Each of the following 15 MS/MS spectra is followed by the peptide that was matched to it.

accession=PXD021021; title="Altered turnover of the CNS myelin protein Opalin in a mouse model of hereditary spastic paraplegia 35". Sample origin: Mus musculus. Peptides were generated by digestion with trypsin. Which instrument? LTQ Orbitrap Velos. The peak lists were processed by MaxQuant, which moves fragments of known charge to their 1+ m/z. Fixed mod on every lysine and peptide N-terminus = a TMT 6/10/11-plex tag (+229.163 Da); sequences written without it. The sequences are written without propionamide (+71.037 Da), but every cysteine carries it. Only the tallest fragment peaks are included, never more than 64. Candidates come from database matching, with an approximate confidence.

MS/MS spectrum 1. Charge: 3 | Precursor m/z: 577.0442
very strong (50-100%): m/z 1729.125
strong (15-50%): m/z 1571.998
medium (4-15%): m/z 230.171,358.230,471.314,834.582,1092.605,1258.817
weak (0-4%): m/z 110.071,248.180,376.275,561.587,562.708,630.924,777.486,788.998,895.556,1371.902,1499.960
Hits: {"QLPVLDKTK": "high"}
Observed mass: 1728.111 Da
Annotation: intact tag = 230.171, b1 = 358.230, y1 = 376.275, b2 = 471.314, y3 = 834.582, b6 = 895.556, y7 = 1258.817, y8 = 1371.902, prec = 1729.125

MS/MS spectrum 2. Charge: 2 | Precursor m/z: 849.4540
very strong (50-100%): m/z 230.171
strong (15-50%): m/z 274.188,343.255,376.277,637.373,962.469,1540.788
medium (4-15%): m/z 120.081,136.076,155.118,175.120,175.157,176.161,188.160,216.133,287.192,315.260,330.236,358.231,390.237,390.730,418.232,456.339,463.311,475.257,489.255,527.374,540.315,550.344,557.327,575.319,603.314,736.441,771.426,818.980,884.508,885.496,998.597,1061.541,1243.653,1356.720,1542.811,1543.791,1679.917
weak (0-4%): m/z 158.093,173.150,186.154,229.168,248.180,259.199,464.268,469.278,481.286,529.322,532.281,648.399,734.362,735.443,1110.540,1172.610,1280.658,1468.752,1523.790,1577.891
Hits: {"GMGGAMDLVSSSK": "high"}
Observed mass: 1696.893 Da
Annotation: intact tag = 230.171, a1 = 259.199, b1 = 287.192, y1 = 376.277, a2 = 390.237, b2 = 418.232, y2 = 463.311, b3 = 475.257, b4 = 532.281, y3 = 550.344, a5 = 575.319, b5 = 603.314, y4 = 637.373, b6 = 734.362, y5 = 736.441, b8 = 962.469, b9 = 1061.541, y11 = 1280.658

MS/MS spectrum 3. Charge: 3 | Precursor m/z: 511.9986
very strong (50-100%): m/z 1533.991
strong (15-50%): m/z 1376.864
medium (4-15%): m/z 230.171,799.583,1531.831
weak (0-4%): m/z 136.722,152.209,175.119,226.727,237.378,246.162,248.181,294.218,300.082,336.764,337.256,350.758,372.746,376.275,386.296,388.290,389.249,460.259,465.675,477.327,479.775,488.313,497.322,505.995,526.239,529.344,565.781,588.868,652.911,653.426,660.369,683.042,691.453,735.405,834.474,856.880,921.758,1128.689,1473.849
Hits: {"KLVEETK": "fairly high"}
Observed mass: 1532.974 Da
Annotation: intact tag = 230.171, b1²⁺ = 294.218, b2²⁺ = 350.758, y1 = 376.275, y2 = 477.327, prec-H2O³⁺ = 505.995, b5²⁺ = 529.344, y4 = 735.405, b3 = 799.583, y5 = 834.474, prec = 1533.991

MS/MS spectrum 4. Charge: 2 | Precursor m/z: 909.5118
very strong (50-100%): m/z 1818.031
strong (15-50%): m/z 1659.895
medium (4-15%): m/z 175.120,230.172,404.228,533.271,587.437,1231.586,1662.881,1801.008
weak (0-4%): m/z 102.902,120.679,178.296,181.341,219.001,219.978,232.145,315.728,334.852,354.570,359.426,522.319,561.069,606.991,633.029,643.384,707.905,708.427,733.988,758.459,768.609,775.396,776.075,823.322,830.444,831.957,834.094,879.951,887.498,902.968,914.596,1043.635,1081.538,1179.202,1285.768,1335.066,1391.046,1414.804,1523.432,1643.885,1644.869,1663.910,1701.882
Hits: {"KAQQELEEQTR": "high"}
Observed mass: 1817.009 Da
Annotation: y1 = 175.120, intact tag = 230.172, y3 = 404.228, b5²⁺ = 522.319, y4 = 533.271, b1 = 587.437, b7²⁺ = 643.384, b8²⁺ = 707.905, y6 = 775.396, b4 = 914.596, b5 = 1043.635, y10 = 1231.586, b7 = 1285.768, b8 = 1414.804, prec = 1818.031

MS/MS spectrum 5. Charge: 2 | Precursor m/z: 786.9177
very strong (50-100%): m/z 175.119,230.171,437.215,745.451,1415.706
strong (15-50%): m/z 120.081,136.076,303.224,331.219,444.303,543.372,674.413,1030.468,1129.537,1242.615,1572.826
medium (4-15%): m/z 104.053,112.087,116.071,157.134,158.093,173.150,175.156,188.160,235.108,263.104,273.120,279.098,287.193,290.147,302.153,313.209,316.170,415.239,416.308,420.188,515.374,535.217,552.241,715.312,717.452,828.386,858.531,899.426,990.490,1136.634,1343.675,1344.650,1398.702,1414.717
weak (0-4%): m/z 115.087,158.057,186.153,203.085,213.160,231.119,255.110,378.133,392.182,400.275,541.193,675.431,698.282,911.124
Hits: {"TLVMAIYDFDR": "high"}
Observed mass: 1571.821 Da
Annotation: Imm-M = 104.053, Imm-R-NH3 = 112.087, Imm-F = 120.081, Imm-Y = 136.076, y1-NH3 = 158.093, y1 = 175.119, internal MA = 203.085, internal LV = 213.160, intact tag = 230.171, internal VM = 231.119, internal DF-CO = 235.108, internal DF = 263.104, y2-NH3 = 273.120, internal YD = 279.098, y2 = 290.147, internal VMA = 302.153, a1 = 303.224, internal MAI = 316.170, b1 = 331.219, internal DFD = 378.133, internal IYD = 392.182, internal LVMA = 415.239, a2 = 416.308, y3-NH3 = 420.188, y3 = 437.215, b2 = 444.303, a3 = 515.374, y4-NH3 = 535.217, internal YDFD = 541.193, b3 = 543.372, y4 = 552.241, b4 = 674.413, y5-NH3 = 698.282, y5 = 715.312, a5 = 717.452, b5 = 745.451, y6 = 828.386, b6 = 858.531, y7 = 899.426, y8 = 1030.468, y9 = 1129.537, b8 = 1136.634, y10 = 1242.615, b10 = 1398.702, prec = 1572.826

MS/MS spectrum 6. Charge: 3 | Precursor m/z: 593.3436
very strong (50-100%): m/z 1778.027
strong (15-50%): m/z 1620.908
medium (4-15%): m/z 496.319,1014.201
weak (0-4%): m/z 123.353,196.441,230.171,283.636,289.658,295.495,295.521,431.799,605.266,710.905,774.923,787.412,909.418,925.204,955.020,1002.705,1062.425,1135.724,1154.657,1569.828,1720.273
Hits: {"EAELDEKEK": "fairly high"}
Observed mass: 1777.009 Da
Annotation: intact tag = 230.171, y3²⁺ = 431.799, y4²⁺ = 496.319, b5 = 787.412

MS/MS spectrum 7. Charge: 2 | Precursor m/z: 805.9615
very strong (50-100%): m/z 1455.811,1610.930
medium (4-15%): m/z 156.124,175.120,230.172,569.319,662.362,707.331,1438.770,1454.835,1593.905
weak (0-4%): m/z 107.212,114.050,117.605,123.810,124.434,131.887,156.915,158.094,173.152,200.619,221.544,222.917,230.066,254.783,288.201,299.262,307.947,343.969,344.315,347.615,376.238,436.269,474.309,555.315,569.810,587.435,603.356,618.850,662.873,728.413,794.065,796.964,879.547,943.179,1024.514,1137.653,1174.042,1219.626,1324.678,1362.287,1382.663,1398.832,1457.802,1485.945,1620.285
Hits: {"KYEEEVSLR": "fairly high"}
Observed mass: 1609.908 Da
Annotation: y1-NH3 = 158.094, y1 = 175.120, intact tag = 230.172, y2 = 288.201, y4 = 474.309, b5²⁺ = 569.319, b1 = 587.435, y5 = 603.356, b6²⁺ = 618.850, b7²⁺ = 662.362, prec-H2O²⁺ = 796.964, b3 = 879.547, y8 = 1024.514, b5 = 1137.653, prec = 1610.930

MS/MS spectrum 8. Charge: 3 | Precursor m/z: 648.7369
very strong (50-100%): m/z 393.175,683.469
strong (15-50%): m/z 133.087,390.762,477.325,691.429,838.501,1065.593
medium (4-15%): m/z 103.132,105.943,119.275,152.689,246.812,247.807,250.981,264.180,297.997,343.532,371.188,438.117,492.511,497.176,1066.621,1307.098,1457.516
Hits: {"ILLNPVQVFDVTK": "fairly high"}
Observed mass: 1943.189 Da
Annotation: y2 = 477.325, b4 = 683.469, y4 = 691.429, y5 = 838.501, y7 = 1065.593

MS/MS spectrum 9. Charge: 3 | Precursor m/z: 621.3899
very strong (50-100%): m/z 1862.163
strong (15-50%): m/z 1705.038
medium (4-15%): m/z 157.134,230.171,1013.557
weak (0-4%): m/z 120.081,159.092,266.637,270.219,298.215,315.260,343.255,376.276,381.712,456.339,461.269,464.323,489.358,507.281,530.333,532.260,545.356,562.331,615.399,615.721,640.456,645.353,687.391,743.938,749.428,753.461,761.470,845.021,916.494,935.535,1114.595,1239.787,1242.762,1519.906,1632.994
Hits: {"ILNKWEMLK": "fairly high"}
Observed mass: 1861.148 Da
Annotation: Imm-W = 159.092, intact tag = 230.171, a1 = 315.260, b1 = 343.255, y1 = 376.276, b2 = 456.339, b4²⁺ = 464.323, y2 = 489.358, prec-NH3³⁺ = 615.721, b7²⁺ = 687.391, b8²⁺ = 743.938, y4 = 749.428, y5 = 935.535, b6 = 1242.762, y8 = 1519.906, prec = 1862.163

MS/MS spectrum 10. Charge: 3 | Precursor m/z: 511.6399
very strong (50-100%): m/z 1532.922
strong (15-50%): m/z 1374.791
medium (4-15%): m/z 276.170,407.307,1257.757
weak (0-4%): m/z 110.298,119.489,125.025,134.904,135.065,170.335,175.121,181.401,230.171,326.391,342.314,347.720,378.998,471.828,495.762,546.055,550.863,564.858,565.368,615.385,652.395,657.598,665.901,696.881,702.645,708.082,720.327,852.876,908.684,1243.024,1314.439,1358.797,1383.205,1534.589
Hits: {"KLLEGEETR": "high"}
Observed mass: 1531.898 Da
Annotation: y1 = 175.121, intact tag = 230.171, y2 = 276.170, b3²⁺ = 407.307, b4²⁺ = 471.828, b6²⁺ = 564.858, y6 = 720.327, b7 = 1257.757, b8 = 1358.797, prec = 1532.922

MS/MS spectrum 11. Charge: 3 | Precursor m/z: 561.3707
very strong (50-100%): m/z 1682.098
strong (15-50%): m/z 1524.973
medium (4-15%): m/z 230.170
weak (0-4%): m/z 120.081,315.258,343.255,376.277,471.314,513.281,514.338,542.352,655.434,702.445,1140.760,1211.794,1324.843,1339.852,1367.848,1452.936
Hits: {"LQALFFKK": "fairly high"}
Observed mass: 1681.090 Da
Annotation: Imm-F = 120.081, intact tag = 230.170, a1 = 315.258, b1 = 343.255, y1 = 376.277, b2 = 471.314, y4²⁺ = 514.338, b3 = 542.352, b4 = 655.434, y5 = 1140.760, y6 = 1211.794, y7 = 1339.852, prec = 1682.098

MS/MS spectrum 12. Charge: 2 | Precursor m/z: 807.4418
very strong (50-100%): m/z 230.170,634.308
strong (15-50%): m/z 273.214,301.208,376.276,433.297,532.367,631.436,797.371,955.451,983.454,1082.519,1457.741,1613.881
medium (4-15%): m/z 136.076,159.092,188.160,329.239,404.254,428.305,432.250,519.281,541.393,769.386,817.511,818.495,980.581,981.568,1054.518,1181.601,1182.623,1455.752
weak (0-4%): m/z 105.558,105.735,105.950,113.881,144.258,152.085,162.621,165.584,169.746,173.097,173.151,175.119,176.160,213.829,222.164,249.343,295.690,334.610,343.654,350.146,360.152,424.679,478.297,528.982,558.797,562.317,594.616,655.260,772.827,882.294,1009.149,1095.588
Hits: {"AMSDYWVVGK": "high"}
Observed mass: 1612.869 Da
Annotation: Imm-Y = 136.076, Imm-W = 159.092, intact tag = 230.170, a1 = 273.214, b1 = 301.208, y1 = 376.276, a2 = 404.254, b2 = 432.250, y2 = 433.297, b3 = 519.281, y3 = 532.367, y4 = 631.436, b4 = 634.308, b5 = 797.371, y5 = 817.511, a6 = 955.451, y6 = 980.581, b6 = 983.454, a7 = 1054.518, b7 = 1082.519, prec = 1613.881

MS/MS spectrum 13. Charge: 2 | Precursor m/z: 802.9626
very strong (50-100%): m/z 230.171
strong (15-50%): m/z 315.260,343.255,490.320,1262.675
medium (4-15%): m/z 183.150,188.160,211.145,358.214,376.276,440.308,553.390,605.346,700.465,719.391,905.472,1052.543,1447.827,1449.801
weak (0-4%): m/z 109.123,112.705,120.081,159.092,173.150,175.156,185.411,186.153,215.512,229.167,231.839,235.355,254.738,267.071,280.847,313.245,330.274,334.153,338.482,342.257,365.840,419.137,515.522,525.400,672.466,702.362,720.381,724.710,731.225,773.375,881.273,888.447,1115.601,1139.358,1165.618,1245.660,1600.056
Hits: {"LPLFWNDNK": "high"}
Observed mass: 1603.911 Da
Annotation: Imm-F = 120.081, Imm-W = 159.092, internal PL-CO = 183.150, internal PL = 211.145, intact tag = 230.171, a1 = 315.260, b1 = 343.255, internal PLF = 358.214, y1 = 376.276, b2 = 440.308, y2 = 490.320, a3 = 525.400, b3 = 553.390, y3 = 605.346, a4 = 672.466, b4 = 700.465, y4-NH3 = 702.362, y4 = 719.391, y5-NH3 = 888.447, y5 = 905.472, y6 = 1052.543, b7 = 1115.601, y7 = 1165.618, y8-NH3 = 1245.660, y8 = 1262.675

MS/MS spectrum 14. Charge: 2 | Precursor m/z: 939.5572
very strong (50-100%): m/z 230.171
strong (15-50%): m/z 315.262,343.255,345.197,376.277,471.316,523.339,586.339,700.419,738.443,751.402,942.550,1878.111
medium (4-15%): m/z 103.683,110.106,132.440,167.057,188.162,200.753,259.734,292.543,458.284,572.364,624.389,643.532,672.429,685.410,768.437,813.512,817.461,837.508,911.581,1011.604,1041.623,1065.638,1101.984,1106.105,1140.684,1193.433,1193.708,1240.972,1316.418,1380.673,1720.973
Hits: {"IQTQIEVVNTFK": "high"}
Observed mass: 1877.100 Da
Annotation: intact tag = 230.171, a1 = 315.262, b1 = 343.255, y1 = 376.277, b2 = 471.316, y2 = 523.339, b3 = 572.364, y3 = 624.389, a4 = 672.429, b4 = 700.419, y4 = 738.443, y11²⁺ = 768.437, b5 = 813.512, y5 = 837.508, b6 = 942.550, b7 = 1041.623, b8 = 1140.684, prec = 1878.111

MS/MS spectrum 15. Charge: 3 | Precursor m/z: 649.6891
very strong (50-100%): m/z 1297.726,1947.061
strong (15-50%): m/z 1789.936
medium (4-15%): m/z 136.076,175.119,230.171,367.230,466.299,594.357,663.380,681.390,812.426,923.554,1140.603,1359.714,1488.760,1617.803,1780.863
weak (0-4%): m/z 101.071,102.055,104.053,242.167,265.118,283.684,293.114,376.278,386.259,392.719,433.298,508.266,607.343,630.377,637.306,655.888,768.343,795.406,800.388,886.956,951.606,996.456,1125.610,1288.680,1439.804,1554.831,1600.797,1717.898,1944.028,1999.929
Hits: {"YDEMVESMKK": "fairly high"}
Observed mass: 1946.045 Da
Annotation: Imm-E = 102.055, Imm-M = 104.053, Imm-Y = 136.076, intact tag = 230.171, y1 = 376.278, b2 = 508.266, b3 = 637.306, y7²⁺ = 655.888, b4 = 768.343, y4 = 951.606, b6 = 996.456, y8 = 1439.804, y9 = 1554.831, prec = 1947.061